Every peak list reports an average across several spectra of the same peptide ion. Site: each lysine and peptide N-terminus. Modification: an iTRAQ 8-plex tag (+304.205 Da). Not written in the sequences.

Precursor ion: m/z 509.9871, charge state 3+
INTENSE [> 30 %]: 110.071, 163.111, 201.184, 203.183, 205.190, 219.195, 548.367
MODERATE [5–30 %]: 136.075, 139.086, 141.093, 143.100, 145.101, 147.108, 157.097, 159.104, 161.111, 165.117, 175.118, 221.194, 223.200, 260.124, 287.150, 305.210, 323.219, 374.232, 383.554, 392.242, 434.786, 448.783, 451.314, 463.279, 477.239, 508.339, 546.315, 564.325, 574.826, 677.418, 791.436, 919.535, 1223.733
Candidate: SATLFRPK, 99%
Backbone bonds with an ion: 5 of 7
Fragment ions:
- y1, 451.31
- y2, 548.37
- b1, 392.24
- b2, 463.28
- b3, 564.33
- b3-H2O, 546.32
- cleaved tag, 305.21

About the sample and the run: The sample was prepared from Arabidopsis thaliana. MS/MS fragmentation: HCD.